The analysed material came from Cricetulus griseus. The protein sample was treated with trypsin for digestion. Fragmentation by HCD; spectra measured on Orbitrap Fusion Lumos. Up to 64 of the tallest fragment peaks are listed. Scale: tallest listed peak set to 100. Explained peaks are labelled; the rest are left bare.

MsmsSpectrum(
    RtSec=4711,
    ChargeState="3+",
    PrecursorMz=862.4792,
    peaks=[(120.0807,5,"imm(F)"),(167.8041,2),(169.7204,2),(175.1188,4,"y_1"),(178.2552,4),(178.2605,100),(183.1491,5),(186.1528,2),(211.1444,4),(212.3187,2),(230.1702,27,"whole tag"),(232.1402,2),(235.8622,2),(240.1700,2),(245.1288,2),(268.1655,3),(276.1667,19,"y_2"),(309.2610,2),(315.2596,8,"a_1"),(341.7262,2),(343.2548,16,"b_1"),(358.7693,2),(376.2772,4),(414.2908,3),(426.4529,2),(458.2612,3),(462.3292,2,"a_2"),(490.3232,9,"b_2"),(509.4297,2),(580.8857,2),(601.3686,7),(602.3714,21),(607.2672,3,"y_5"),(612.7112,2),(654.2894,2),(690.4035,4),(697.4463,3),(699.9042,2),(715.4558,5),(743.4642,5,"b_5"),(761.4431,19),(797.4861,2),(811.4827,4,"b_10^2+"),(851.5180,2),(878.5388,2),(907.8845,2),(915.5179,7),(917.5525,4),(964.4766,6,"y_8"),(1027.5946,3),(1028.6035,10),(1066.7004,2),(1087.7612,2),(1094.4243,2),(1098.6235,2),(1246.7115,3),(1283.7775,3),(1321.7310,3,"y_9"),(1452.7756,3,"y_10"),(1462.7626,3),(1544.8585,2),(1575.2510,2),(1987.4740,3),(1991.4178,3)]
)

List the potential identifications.
1) [TMT6plex]-LFPVGYNLMK[TMT6plex]PFLSEDTR	confident, 99%
Another precursor seems to contribute: [TMT6plex]-VM[Oxidation]TIAPGLFATPLLTTLPEK[TMT6plex] (3+, m/z 863.18): y_1 376.2772, y_3 602.3714, b_4 690.4035, y_4 715.4558, b_5 761.4431, b_7 915.5179, y_6 917.5525, b_8 1028.6035, b_10 1246.7115